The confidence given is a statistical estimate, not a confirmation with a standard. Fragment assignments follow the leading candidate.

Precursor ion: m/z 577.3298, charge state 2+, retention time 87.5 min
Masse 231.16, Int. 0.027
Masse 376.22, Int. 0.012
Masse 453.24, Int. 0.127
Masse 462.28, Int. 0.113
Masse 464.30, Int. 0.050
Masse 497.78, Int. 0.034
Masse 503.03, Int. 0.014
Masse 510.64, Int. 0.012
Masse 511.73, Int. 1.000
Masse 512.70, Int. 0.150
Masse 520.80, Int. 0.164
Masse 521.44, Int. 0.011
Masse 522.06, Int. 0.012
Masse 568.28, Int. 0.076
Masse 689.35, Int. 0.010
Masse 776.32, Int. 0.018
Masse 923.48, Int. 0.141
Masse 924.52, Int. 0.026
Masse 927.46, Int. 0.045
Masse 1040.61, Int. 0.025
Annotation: 231.16 = y2 +VL; 689.35 = b4; 776.32 = b5 +S; 923.48 = b6 +F; 568.28 = p-H2O^2; 924.52 = b6+i
Candidates: {"(tmt)-QSPFSFVL": "good"}
Calculated mass: 1152.6382 Da; Mass error: +5.9 ppm; Backbone bonds with an ion: 3 of 7; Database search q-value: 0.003; Source protein: Uncharacterized lipoprotein YbaY (ybaY, P77717); Protein positions: 96-103; Observed mass: 1152.645 Da; Specificity: one end was not made by the enzyme; Residues whose order the peaks leave open: Q1-F4, V7-L8

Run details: Derived from Escherichia coli. Conditions of this sample: strain: DH5-alpha; material: cell lysate digest; medium: LB broth. Proteolytic enzyme: trypsin. For these measurements the instrument was Orbitrap Fusion and fragmentation was done by CID. The fragment scans are low resolution (about ±0.5 m/z).